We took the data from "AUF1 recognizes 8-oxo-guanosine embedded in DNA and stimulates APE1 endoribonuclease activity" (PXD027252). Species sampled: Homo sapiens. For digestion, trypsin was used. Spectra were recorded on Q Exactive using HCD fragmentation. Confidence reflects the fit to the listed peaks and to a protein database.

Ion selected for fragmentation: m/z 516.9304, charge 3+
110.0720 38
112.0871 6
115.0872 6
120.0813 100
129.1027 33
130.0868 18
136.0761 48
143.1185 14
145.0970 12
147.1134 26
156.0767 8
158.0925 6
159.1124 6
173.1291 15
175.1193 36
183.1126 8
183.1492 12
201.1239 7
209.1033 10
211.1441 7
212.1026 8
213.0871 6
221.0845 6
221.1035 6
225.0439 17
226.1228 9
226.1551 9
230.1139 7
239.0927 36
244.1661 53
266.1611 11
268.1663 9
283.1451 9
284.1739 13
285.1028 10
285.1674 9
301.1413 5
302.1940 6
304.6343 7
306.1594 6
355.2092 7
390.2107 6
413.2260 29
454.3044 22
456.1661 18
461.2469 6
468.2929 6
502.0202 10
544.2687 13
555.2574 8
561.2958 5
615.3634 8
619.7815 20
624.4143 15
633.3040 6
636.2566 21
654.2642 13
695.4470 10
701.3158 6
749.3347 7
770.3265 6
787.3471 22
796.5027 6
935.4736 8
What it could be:
#1 RQQMQDFFLAHK (99%)
Mods: none
Explained intensity: 37%
Cleavages seen: 9 of 11
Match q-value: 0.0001
Protein: Serrate RNA effector molecule homolog (SRRT, Q9BXP5)
Residues: 181-192
Protein's organism: Homo sapiens
Precursor neutral mass: 1547.769 Da
Order not fixed by the main ion series: R1-Q2, Q5-D6
Peak assignments: 110.0720 [imm(H)] | 112.0871 [imm(R-NH3)] | 120.0813 [imm(F)] | 129.1027 [y(1)-H2O] | 130.0868 [y(1)-NH3] | 147.1134 [y(1)] | 266.1611 [y(2)-H2O] | 284.1739 [y(2)] | 285.1674 [b(2)] | 355.2092 [y(3)] | 413.2260 [b(3)] | 468.2929 [y(4)] | 544.2687 [b(4)] | 615.3634 [y(5)] | 633.3040 [b(10)++] | 770.3265 [b(6)-NH3] | 787.3471 [b(6)]